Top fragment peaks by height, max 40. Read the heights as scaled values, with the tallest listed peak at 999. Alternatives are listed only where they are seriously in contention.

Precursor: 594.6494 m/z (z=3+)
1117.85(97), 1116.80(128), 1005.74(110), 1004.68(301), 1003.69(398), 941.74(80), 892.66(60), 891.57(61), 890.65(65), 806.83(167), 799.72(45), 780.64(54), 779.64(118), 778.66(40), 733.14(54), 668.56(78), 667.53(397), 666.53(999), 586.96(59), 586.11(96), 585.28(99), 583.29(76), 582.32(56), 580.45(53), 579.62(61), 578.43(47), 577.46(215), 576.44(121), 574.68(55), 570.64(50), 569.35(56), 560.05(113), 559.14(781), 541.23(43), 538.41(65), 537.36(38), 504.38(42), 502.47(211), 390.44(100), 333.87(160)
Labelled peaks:
y5: 666.53
b9^2: 559.14
b8: 1003.69
y5 M+1: 667.53
b8 M+1: 1004.68
b8^2 or y8-18^2: 502.47
y12^2: 806.83
y5^2: 333.87
b9: 1116.80
y6: 779.64
y6^2: 390.44
b9 M+1: 1117.85
b7: 890.65
y4: 569.35
y11^2: 733.14
y6 M+1: 780.64
b4: 504.38
Likeliest peptide: GIFWQEEIIPFFQK
Confidence: 0.99
Modified residues: none
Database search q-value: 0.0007
Source protein: UDP-arabinopyranose mutase (RGP2-1, D8QNK1)
Location: 274-287
Organism: Selaginella moellendorffii
Neutral mass: 1780.926 Da

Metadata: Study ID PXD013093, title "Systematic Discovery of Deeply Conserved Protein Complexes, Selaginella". Organism(s): Selaginella moellendorffii. The sample: run type: fraction series; material: green tissue; extract: native protein extract, size exclusion chromatography; fraction: SEC fraction 26. The sample was digested using trypsin. Measurements were performed with Orbitrap Fusion Lumos as the instrument. Fragment tolerance: 0.5 m/z.